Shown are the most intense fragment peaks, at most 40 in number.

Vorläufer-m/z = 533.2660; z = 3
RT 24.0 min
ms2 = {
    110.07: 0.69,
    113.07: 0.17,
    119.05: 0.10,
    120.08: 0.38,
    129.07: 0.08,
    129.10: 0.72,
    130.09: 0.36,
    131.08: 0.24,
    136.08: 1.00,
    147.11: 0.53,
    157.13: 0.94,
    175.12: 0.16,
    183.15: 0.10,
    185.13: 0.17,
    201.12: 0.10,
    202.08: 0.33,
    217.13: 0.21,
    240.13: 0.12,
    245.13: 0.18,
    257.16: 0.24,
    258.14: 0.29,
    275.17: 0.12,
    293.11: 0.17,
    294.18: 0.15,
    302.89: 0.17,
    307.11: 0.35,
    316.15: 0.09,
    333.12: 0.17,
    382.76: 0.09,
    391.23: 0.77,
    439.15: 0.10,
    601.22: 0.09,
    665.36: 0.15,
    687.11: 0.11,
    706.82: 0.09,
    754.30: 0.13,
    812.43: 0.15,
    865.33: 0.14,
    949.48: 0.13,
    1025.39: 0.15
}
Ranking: {"[Acetyl]-AQDEGHLSDIVPFK": 0.40}
Neutral mass: 1596.776 Da
Peak identities:
- 110.07: imm H
- 120.08: imm F
- 129.10: y1-18
- 130.09: y1-17
- 147.11: y1
- 294.18: y2
- 316.15: int LSD
- 391.23: y3
- 439.15: int DEGH

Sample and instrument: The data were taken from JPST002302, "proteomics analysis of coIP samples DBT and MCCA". The sample comes from Mus musculus. Sample details: genotype: wild type; treatment: anti-MCCA antibody pull-down. Digestion was done with trypsin. Note that the data were acquired on Q Exactive with HCD fragmentation.